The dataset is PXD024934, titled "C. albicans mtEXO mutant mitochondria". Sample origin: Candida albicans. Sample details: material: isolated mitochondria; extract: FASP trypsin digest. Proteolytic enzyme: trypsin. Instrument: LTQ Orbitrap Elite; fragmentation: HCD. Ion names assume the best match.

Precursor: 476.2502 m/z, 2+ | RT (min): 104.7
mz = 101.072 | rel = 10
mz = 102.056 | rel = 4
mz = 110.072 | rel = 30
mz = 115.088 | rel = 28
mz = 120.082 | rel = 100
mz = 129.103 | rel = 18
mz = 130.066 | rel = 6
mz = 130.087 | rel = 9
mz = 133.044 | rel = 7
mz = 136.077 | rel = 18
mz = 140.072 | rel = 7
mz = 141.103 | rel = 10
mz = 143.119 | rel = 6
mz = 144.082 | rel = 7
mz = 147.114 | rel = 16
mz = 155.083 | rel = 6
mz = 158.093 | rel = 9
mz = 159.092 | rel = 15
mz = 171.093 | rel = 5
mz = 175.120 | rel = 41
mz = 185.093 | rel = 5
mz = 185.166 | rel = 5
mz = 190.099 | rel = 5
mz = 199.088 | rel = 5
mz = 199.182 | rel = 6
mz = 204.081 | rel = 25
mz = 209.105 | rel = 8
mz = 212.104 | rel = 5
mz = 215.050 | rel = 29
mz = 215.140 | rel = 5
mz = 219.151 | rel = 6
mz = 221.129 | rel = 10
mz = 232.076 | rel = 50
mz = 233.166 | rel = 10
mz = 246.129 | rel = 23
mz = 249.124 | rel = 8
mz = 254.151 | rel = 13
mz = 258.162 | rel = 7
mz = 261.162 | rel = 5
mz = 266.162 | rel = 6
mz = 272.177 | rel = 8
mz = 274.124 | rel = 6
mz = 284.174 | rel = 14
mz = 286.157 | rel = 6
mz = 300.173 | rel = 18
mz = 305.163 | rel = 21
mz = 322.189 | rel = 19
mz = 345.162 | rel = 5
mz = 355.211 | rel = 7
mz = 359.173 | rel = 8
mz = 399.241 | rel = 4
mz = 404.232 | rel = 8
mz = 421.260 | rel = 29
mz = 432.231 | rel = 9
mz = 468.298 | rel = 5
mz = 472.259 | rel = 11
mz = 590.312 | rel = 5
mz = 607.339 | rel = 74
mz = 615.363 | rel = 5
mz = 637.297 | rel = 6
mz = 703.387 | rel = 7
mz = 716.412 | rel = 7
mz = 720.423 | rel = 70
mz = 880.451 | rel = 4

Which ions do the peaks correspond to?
{"immonium F": 120.082, "immonium C(cam)": 133.044, "y1-NH3+": 158.093, "immonium W": 159.092, "y1+": 175.120, "a2+": 204.081, "b2+": 232.076, "internal-C(+57.02)L-CO": 246.129, "internal-WV-CO": 258.162, "internal-LW-CO": 272.177, "internal-C(+57.02)L": 274.124, "internal-WV": 286.157, "internal-LW": 300.173, "y2-NH3+": 305.163, "y2+": 322.189, "b3+": 345.162, "internal-LWV": 399.241, "y3-NH3+": 404.232, "y3+": 421.260, "y4-NH3+": 590.312, "y4+": 607.339, "y5+": 720.423, "y6+": 880.451}

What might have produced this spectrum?
AC(+57.02)LWVFR
Probability correct: 99%
Close rivals: n/a

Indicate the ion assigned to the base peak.
m/z 120.082 is identified as immonium F, representing the immonium ion of phenylalanine.

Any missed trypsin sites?
No, none.

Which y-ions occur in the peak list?
y1, y2, y3, y4, y5 and y6.

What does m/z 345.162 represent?
m/z 345.162 = b3+; the first 3 residues (ACL), charge 1+.